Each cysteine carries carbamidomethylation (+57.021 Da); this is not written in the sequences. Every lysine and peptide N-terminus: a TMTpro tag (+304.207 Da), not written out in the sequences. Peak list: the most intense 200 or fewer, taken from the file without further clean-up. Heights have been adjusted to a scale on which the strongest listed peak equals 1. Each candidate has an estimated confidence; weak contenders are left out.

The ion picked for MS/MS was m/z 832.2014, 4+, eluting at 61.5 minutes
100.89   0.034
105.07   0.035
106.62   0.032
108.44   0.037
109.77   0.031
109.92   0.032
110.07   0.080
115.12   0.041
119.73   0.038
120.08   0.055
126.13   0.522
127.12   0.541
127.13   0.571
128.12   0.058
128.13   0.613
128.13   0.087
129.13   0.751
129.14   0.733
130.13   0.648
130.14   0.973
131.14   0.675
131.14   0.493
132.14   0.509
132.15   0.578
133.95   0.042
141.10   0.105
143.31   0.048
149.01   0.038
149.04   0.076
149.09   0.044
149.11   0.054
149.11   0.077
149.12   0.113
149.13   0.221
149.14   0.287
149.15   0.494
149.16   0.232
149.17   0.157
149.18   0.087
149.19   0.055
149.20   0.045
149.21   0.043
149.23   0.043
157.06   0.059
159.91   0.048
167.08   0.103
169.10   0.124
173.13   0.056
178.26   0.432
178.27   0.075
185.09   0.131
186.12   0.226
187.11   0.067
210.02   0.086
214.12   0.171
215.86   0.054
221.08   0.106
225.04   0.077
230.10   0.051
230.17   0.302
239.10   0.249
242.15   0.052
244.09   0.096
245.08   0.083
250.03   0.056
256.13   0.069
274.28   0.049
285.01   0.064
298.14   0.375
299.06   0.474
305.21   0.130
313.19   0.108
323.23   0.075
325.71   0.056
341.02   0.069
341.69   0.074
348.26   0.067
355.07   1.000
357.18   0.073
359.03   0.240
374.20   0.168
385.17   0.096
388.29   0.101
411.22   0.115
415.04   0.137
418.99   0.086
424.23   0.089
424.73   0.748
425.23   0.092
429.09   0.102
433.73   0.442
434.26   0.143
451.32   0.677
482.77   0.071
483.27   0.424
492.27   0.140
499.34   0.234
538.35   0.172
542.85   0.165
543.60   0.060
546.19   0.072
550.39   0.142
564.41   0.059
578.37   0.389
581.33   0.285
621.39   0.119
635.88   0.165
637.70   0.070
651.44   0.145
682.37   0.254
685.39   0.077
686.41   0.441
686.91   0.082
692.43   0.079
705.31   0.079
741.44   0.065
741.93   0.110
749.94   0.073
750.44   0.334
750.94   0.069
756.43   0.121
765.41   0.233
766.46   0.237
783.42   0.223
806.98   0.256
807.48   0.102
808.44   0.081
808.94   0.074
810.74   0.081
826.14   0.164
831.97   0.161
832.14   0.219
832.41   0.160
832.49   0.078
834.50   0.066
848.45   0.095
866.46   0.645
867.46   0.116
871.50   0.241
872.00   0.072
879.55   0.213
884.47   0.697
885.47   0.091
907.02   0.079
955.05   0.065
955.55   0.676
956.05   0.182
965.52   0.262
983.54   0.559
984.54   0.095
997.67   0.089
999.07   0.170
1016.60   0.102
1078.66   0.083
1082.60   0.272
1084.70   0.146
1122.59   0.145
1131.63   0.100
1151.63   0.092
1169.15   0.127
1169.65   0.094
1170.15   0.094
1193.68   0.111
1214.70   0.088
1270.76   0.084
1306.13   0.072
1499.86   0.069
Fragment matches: 120.08 Imm-F | 126.13 reporter ion | 127.12 reporter ion | 127.13 reporter ion | 128.12 reporter ion | 128.13 reporter ion | 128.13 reporter ion | 129.13 reporter ion | 129.14 reporter ion | 130.13 reporter ion | 130.14 reporter ion | 131.14 reporter ion | 131.14 reporter ion | 132.14 reporter ion | 132.15 reporter ion | 141.10 internal-PA-CO | 167.08 internal-SP-H2O | 169.10 internal-PA | 185.09 internal-SP | 187.11 internal-VS | 242.15 internal-LQ | 256.13 internal-SPA | 298.14 internal-PAE | 305.21 whole tag | 385.17 internal-SPAE | 411.22 internal-PAEL | 434.26 b1 | 451.32 y1 | 499.34 y4²⁺ | 542.85 y5²⁺ | 578.37 y6²⁺ | 581.33 b2 | 635.88 y7²⁺ | 682.37 b3 | 686.41 y8²⁺ | 686.91 y8²⁺+i | 741.44 y9-H2O²⁺ | 741.93 y9-NH3²⁺ | 750.44 y9²⁺ | 765.41 b4-H2O | 783.42 b4 | 806.98 y10²⁺ | 807.48 y10²⁺+i | 866.46 b5-H2O | 867.46 b5-H2O+i | 871.50 y11²⁺ | 884.47 b5 | 885.47 b5+i | 907.02 y12²⁺ | 955.55 y13²⁺ | 956.05 y13²⁺+i | 965.52 b6-H2O | 983.54 b6 | 984.54 b6+i | 997.67 y4 | 999.07 y14²⁺ | 1082.60 b7 | 1084.70 y5 | 1122.59 y16²⁺ | 1151.63 b8-H2O | 1270.76 y7 | 1499.86 y9
Possible identities:
- EFTTTVVSCSPAELQTDASGGKK (99%)
Mods: only the fixed ones
Chemical formula: C125[13C]21H240N30[15N]6O48S
Theoretical neutral mass: 3324.7693 Da
Error: +2.2 ppm
Share of listed intensity explained: 57%
Bonds covered: 19 of 22
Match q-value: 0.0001
From protein: Alanyl-tRNA editing protein Aarsd1 (Aarsd1, Q3THG9)
Stretches of unproven order: S8-C9, G20-K22

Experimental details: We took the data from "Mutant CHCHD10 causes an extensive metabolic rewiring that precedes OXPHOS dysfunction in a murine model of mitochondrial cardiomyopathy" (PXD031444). The sample derives from Mus musculus. Recorded for this sample: material: heart. Protein digestion was performed with trypsin. Setup: Orbitrap Fusion Lumos, HCD.